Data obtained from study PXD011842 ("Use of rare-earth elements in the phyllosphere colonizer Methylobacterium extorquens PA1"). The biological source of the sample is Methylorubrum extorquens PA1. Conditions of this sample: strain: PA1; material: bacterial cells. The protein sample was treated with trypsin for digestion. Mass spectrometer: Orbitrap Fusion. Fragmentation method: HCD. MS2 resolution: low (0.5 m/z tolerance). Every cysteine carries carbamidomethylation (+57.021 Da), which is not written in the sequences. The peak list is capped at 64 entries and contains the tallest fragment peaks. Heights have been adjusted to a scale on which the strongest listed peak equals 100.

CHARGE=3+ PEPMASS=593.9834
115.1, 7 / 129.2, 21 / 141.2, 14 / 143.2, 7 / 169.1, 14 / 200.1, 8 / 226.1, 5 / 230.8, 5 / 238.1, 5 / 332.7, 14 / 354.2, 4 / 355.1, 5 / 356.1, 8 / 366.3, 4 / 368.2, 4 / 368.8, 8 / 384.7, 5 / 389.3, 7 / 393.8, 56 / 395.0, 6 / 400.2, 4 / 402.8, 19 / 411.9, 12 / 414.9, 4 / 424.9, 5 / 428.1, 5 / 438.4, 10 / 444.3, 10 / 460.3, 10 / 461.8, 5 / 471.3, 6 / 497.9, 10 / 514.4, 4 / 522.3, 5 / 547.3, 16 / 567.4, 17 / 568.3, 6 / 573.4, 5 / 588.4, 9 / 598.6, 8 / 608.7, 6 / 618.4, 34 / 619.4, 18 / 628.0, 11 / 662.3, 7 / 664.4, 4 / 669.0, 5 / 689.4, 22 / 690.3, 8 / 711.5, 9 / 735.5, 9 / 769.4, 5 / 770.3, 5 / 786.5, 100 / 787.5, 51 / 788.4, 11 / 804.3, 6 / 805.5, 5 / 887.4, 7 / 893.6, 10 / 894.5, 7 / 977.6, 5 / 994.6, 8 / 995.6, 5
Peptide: AAAKPGAPASATPAASPSTR 0.99
Modified residues: none; Molecular formula: C75H126N24O26; Precursor mass error: +0.5 ppm; Explained intensity: 64%; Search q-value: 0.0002; Measured neutral mass: 1778.928 Da; Order not fixed by the main ion series: A3-A7, P17-R20
Interpreted peaks: a2 at 115.1, b2 at 143.2, y4++ at 230.8, b8++ at 332.7, y8++ at 393.8, b10-H2O++ at 402.8, b10++ at 411.9, b11-H2O++ at 438.4, y9++ at 444.3, y4 at 460.3, b12++ at 497.9, y11-H2O++ at 514.4, y5 at 547.3, b7 at 567.4, b7 iso1 at 568.3, parent-H2O+++ at 588.4, y6 at 618.4, b8 at 664.4, y7 at 689.4, y7 iso1 at 690.3, b9 at 735.5, y8 at 786.5, y8 iso1 at 787.5, b11 at 893.6, b11 iso1 at 894.5, b12-NH3 at 977.6, b12 at 994.6, b12 iso1 at 995.6